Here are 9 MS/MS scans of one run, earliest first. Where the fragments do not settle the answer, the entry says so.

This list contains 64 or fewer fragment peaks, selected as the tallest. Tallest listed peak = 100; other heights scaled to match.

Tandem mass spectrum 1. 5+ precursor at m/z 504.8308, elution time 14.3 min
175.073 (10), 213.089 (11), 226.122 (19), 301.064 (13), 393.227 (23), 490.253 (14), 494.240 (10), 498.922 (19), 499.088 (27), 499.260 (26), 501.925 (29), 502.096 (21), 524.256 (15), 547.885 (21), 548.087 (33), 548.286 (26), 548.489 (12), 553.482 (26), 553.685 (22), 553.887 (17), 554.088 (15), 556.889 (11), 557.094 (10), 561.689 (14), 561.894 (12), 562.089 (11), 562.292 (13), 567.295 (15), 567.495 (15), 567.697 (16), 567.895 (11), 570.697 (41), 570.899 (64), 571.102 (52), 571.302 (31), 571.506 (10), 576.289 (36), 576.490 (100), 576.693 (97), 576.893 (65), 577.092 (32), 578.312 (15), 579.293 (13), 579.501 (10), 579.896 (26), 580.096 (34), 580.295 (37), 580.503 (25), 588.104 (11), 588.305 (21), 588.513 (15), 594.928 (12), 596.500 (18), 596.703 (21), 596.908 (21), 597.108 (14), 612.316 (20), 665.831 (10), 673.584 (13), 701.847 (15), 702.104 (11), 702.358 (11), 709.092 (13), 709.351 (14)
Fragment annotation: 393.227 y3; 578.312 y5; 594.928 b15^3; 548.286 b10-18^2
Likeliest peptide: HQAVHTADRPHC[+57.0215]C[+57.0215]PDC[+57.0215]GQAFR - 0.60
Neutral mass: 2519.118 Da

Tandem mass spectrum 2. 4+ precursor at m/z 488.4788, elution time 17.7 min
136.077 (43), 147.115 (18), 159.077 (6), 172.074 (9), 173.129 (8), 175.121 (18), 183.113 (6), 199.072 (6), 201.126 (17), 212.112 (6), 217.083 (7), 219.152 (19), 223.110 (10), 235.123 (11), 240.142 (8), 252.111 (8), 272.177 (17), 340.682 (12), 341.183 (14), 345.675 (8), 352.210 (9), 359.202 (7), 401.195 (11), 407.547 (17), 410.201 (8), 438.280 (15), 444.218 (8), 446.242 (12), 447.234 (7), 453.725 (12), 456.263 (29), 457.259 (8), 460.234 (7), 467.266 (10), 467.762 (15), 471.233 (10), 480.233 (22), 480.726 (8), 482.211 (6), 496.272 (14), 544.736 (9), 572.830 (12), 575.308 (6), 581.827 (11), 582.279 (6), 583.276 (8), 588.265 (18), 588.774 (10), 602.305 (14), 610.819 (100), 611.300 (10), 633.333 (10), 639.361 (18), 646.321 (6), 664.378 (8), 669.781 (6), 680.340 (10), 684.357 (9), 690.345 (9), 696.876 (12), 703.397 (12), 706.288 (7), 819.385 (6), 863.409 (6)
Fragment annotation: 147.115 y1; 401.195 y7^2; 544.736 y10^2; 669.781 y12^2; 172.074 b2; 136.077 imm Y
Likeliest peptide: GNIQLSYSDGDDC[+57.0215]GHGKK - 0.90
PTMs: carbamidomethylation on C13; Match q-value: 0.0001; Neutral mass: 1949.886 Da

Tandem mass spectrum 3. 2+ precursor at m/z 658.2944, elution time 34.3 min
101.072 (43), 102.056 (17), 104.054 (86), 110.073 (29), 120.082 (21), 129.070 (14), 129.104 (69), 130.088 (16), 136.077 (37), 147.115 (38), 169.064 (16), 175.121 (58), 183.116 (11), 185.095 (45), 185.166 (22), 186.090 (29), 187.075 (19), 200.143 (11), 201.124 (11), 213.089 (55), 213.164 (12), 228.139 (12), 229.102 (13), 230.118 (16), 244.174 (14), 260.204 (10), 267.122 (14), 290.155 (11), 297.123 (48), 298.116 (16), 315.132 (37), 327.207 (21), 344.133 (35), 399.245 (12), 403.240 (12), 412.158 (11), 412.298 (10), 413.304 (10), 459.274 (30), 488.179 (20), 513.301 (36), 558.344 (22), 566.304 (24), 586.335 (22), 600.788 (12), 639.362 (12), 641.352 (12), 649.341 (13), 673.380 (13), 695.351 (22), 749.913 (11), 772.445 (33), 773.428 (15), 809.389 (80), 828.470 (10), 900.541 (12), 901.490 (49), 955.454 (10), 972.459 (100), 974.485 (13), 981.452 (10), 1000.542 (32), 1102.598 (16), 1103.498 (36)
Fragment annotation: 175.121 y1; 290.155 y2; 403.240 y3; 566.304 y4; 695.351 y5; 809.389 y6; 972.459 y7; 1103.498 y8; 600.788 y9^2; 213.089 b2; 344.133 b3; 185.095 a2; 102.056 imm E; 104.054 imm M; 136.077 imm Y
Likeliest peptide: DPMYNEYLDR - 0.99
PTMs: none; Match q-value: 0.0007; Neutral mass: 1314.574 Da

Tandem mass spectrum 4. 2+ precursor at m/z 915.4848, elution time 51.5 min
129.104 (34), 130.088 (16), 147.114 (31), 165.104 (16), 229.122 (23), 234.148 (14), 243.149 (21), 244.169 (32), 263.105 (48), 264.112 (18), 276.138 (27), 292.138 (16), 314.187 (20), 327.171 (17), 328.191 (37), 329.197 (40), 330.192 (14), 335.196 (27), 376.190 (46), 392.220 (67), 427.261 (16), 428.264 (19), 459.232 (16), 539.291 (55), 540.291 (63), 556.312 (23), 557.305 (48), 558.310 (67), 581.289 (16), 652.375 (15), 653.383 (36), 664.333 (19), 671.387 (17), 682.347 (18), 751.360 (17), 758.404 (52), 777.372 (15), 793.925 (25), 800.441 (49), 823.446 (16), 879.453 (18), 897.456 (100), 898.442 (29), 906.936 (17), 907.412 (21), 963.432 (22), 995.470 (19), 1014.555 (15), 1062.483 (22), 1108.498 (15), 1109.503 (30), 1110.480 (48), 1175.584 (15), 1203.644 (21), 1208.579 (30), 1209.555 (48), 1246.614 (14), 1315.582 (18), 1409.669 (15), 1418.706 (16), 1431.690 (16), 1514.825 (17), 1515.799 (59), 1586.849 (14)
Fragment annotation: 147.114 y1; 777.372 y7; 963.432 y9; 1062.483 y10; 1175.584 y11; 1246.614 y12; 1431.690 y15; 129.104 y1-18; 130.088 y1-17
Likeliest peptide: IALTGGAALVADYGHDGTK - 0.90
PTMs: none; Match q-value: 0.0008; Neutral mass: 1828.955 Da

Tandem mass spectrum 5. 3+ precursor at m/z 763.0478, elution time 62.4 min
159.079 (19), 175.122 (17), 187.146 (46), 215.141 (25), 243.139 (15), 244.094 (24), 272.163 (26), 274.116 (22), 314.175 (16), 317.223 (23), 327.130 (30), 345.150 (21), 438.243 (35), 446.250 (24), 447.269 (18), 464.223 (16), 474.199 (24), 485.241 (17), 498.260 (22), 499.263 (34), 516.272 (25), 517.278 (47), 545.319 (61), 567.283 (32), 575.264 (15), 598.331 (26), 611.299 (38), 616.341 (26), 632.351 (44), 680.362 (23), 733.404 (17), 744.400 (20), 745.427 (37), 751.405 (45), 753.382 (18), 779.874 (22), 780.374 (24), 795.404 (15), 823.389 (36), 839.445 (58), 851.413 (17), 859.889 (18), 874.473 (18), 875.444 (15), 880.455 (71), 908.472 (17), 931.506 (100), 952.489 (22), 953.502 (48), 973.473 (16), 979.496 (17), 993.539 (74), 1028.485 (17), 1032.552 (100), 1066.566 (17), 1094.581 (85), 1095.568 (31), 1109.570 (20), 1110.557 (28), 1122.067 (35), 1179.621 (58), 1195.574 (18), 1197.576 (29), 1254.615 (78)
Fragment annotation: 175.122 y1; 851.413 y7; 979.496 y9; 1195.574 y11; 779.874 y14^2; 859.889 y15^2; 215.141 b2; 1028.485 y18-17^2; 187.146 a2; 780.374 y14^2 13C
Likeliest peptide: TLQLLC[+57.0215]PEHSEGAAYLEEAR - 0.90
PTMs: carbamidomethylation on C6; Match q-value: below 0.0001; Neutral mass: 2286.122 Da

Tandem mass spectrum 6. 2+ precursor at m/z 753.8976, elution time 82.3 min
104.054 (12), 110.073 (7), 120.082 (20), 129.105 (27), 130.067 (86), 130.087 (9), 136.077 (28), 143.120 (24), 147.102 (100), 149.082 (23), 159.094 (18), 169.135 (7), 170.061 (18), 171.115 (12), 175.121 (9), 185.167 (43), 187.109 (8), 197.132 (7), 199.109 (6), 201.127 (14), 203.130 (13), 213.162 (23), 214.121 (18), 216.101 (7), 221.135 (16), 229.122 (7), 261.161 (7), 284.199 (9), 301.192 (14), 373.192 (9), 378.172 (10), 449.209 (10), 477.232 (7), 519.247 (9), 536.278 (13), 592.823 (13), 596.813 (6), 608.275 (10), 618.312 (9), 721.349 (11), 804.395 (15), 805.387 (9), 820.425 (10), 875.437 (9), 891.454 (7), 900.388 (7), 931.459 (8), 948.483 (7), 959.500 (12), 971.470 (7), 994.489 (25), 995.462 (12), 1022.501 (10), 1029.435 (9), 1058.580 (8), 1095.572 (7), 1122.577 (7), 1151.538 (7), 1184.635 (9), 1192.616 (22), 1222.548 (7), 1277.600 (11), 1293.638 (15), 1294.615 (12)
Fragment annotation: 959.500 y8; 1058.580 y9; 378.172 b3; 449.209 b4; 130.087 y1-17; 187.109 a2; 136.077 imm Y
Likeliest peptide: DVYAVLQLEAEEK - 0.90
PTMs: none; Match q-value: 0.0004; Neutral mass: 1505.781 Da

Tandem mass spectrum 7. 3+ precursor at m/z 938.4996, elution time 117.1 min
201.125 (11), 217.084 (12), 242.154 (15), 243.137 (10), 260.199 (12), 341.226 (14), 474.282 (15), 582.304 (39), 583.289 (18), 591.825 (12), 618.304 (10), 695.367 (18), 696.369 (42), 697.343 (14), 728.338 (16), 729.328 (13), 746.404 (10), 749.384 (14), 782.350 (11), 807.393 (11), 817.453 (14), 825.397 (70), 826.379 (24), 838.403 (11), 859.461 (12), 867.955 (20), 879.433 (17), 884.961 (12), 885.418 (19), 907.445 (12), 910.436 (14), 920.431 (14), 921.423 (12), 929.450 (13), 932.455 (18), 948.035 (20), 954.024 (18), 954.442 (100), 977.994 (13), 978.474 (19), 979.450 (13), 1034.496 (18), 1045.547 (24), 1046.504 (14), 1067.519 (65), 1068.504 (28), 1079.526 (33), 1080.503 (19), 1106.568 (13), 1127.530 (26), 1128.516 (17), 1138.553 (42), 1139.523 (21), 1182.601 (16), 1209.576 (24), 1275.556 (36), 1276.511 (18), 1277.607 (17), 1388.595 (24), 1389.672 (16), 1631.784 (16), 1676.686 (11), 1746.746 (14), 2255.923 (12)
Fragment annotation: 746.404 y7; 591.825 y10^2; 867.955 y16^2; 341.226 b3; 695.367 b6; 907.445 b8; 1079.526 b10; 884.961 b17^2; 977.994 b18^2; 859.461 y16-17^2; 807.393 b16-18^2
Likeliest peptide: AIRPPC[+57.0215]PDTAPPSSALHWLADLATQK - 0.90
PTMs: carbamidomethylation on C6; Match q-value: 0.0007; Neutral mass: 2812.477 Da

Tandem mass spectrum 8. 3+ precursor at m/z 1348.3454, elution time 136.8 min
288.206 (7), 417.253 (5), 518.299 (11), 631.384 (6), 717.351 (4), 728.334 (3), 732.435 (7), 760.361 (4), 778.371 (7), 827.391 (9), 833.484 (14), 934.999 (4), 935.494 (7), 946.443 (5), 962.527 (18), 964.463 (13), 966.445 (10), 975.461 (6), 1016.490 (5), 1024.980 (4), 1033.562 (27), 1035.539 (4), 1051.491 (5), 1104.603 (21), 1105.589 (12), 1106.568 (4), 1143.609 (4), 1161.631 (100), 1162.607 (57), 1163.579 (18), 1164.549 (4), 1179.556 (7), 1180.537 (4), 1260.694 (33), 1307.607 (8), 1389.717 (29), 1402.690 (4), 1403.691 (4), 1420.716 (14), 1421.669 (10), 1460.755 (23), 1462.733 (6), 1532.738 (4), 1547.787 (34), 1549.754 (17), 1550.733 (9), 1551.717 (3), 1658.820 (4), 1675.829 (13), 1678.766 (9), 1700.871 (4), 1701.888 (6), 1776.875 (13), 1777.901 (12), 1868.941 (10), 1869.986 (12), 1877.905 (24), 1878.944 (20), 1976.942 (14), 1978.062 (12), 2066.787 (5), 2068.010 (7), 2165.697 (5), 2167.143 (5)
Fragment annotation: 288.206 y2; 417.253 y3; 518.299 y4; 631.384 y5; 732.435 y6; 833.484 y7; 962.527 y8; 1033.562 y9; 1104.603 y10; 1161.631 y11; 1260.694 y12; 1460.755 y14; 778.371 b6; 964.463 b7; 1051.491 b8; 1179.556 b9; 1307.607 b10; 1549.754 b12; 1678.766 b13; 1143.609 y11-18; 1658.820 y16-17; 760.361 b6-18; 946.443 b7-18; 1402.690 b11-18; 975.461 b16-18^2; 1024.980 b17-18^2; 1532.738 b28-17^2; 1403.691 b11-18 13C
Likeliest peptide: EELDKYWSQQIEESTTVVTTQSAEVGAAETTLTELR - 0.99
PTMs: none; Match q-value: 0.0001; Neutral mass: 4042.014 Da

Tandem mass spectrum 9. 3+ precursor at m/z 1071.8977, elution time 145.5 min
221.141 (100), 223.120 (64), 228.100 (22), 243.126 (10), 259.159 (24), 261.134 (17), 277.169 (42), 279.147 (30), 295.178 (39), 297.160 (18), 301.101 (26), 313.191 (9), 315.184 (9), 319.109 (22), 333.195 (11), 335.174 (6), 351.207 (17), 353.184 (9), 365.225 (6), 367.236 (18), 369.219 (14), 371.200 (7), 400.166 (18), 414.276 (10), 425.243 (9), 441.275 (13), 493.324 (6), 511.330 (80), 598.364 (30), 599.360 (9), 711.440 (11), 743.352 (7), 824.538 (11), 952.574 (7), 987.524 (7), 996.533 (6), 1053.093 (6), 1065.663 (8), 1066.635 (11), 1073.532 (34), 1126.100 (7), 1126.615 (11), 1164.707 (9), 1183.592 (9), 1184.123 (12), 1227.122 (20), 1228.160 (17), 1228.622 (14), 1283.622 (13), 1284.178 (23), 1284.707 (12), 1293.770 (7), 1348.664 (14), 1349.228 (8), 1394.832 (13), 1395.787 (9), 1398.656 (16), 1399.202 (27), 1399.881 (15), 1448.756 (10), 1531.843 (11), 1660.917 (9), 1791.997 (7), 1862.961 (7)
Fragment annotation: 414.276 y4; 511.330 y5; 598.364 y6; 711.440 y7; 824.538 y8; 952.574 y9; 1065.663 y10; 1293.770 y12; 1394.832 y13; 1660.917 y15; 1791.997 y16; 1126.100 y20^2; 1227.122 y22^2; 319.109 b3; 987.524 y18-17^2; 301.101 b3-18; 400.166 b4-18; 743.352 b7-18
Likeliest peptide: GC[+57.0215]TVTELSDFLQAMEHTEVLQLLSPPGIK - 0.99
PTMs: carbamidomethylation on C2; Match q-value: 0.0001; Neutral mass: 3212.671 Da

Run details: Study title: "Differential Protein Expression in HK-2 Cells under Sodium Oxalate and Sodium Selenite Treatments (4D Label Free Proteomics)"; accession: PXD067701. Sampled organism(s): Homo sapiens. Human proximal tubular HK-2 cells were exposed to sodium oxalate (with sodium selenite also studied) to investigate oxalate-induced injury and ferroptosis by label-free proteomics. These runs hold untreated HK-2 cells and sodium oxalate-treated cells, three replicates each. Sample conditions: strain: HK-2; material: cells; treatment: sodium oxalate. Protein cleavage by trypsin. The fragmentation method was HCD, and the measurements were made on Q Exactive.